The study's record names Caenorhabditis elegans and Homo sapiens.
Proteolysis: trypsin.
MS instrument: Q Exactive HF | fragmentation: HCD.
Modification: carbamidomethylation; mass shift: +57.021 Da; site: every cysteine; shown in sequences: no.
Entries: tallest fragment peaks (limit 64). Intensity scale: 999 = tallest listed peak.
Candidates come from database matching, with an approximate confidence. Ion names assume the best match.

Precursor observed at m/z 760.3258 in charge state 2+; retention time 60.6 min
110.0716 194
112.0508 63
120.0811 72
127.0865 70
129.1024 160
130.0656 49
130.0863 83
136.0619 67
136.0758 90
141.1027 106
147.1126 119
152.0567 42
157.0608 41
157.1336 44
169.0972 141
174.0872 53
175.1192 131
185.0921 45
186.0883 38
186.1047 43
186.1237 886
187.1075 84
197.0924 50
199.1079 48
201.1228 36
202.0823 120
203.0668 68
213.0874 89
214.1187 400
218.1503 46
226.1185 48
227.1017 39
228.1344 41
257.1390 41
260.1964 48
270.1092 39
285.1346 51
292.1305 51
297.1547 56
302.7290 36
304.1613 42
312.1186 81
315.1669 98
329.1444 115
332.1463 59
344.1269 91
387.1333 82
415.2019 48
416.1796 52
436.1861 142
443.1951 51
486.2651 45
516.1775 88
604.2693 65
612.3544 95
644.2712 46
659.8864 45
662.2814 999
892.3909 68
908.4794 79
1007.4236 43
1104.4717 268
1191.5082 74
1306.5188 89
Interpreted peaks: 147.1126 [y1 +K], 436.1861 [y3 +CE], 662.2814 [y5 +PE], 892.3909 [y7 +MV], 1007.4236 [y8 +D], 1104.4717 [y9 +P], 1191.5082 [y10 +S], 1306.5188 [y11 +D], 214.1187 [b2 +NV], 329.1444 [b3 +D], 416.1796 [b4 +S], 129.1024 [y1-H2O], 130.0863 [y1-NH3], 644.2712 [y5-H2O], 197.0924 [b2-NH3], 312.1186 [b3-NH3], 186.1237 [a2], 185.0921 [internal SP], 199.1079 [internal PE-CO], 203.0668 [internal DS], 213.0874 [internal PD], 227.1017 [internal PE], 344.1269 [internal PDM], 387.1333 [internal PEC], 443.1951 [internal PDMV], 516.1775 [internal PECE]
Rank 1: NVDSPDMVPECEK, firm
Theoretical neutral mass: 1518.6330 Da | Mass error: +2.6 ppm | Bond coverage: 8 of 12 | From protein: Golgi apparatus protein 1 homolog (F14E5.2, Q19459) | Protein positions: 472-484 | Species: Caenorhabditis elegans | Precursor neutral mass: 1518.637 Da | Residues the ladder does not order: N1-V2, M7-V8, P9-E10, C11-E12